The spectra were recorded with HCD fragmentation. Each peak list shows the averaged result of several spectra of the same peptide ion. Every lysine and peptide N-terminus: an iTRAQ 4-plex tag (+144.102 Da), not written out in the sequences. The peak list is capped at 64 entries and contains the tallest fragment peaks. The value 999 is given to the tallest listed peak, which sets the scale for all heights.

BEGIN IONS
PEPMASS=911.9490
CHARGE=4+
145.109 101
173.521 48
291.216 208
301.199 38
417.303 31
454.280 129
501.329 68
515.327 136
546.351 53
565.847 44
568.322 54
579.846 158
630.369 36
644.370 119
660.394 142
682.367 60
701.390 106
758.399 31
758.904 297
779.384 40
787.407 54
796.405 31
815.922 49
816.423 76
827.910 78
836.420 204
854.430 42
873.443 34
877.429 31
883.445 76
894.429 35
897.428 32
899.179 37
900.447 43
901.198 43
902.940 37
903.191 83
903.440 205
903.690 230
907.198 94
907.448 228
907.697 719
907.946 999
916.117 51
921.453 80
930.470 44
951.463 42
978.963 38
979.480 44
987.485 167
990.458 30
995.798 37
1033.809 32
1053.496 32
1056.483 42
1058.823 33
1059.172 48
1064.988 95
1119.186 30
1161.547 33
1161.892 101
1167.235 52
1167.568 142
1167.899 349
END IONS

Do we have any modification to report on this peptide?
No, nothing to report.

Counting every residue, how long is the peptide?
25 residues in total.

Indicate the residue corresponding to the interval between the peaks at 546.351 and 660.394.
The gap equals 114.043 and corresponds to asparagine (N), which has a residue mass of 114.043.

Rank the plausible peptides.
{"KENPKEENDNNNDNKSNSNSNNNYK": 0.99}

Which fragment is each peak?
291.216: y1 +K, 454.280: y2 +Y, 568.322: y3 +N, 682.367: y4 +N, 796.405: y5 +N, 883.445: y6 +S, 836.420: y12²⁺, 1064.988: y16²⁺, 995.798: y22³⁺, 1033.809: y23³⁺ +N, 417.303: b1 +K, 546.351: b2 +E, 660.394: b3 +N, 515.327: b5²⁺ +PK, 579.846: b6²⁺ +E, 644.370: b7²⁺ +E, 701.390: b8²⁺ +N, 758.904: b9²⁺ +D, 815.922: b10²⁺ +N, 987.485: b13²⁺ +NND, 787.407: b15³⁺ +NK, 816.423: b16³⁺ +S, 854.430: b17³⁺ +N, 921.453: b19³⁺ +SN, 979.480: y7-H2O, 827.910: y12-NH3²⁺, 1056.483: y16-NH3²⁺, 978.963: b13-NH3²⁺, 907.448: parent-H2O⁴⁺, 907.697: parent-NH3⁴⁺, 145.109: intact tag, 907.946: parent-NH3⁴⁺ isotope

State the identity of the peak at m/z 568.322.
m/z 568.322 is due to y3, that is, the last 3 residues (NYK), charge 1+.

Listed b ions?
b1, b2, b3, b5, b6, b7, b8, b9, b10, b13, b15, b16, b17 and b19.